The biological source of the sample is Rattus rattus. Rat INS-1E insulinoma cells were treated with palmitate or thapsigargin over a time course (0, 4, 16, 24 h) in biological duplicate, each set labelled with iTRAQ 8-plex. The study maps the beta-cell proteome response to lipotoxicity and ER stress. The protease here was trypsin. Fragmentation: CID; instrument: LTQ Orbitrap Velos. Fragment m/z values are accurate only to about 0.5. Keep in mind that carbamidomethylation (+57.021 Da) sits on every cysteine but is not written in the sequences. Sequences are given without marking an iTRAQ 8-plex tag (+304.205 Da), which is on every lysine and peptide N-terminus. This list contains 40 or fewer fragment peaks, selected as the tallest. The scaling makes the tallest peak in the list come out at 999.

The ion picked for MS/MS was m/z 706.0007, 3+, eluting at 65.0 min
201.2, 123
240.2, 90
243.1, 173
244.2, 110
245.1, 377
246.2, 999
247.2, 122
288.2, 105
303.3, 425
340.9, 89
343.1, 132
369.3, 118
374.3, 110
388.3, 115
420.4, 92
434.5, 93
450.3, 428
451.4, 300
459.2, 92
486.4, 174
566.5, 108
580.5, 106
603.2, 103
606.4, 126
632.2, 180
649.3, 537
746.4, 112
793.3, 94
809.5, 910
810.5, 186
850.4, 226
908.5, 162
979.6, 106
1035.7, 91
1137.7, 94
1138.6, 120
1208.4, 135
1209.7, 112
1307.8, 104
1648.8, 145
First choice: DSVDESEAAVCQAFGAR
How sure: 99%
Elemental formula: C80[13C]7H138N25[15N]O33S
Error: -2.0 ppm
Matched intensity: 55%
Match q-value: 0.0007
Protein match: Leucine zipper putative tumor suppressor 2 (Lzts2, Q3LUD4)
Precursor neutral mass: 2114.980 Da
Order not shown by the fragments: S2-V3, D4-E5, S6-A8, Q12-A13, A16-R17
Marked peaks: 246.2 y2, 303.3 y3, 420.4 b1, 450.3 y4, 606.4 b3, 649.3 y6, 809.5 y7, 810.5 y7 13C, 850.4 b5, 908.5 y8, 979.6 y9, 1137.7 b8, 1648.8 b13-H2O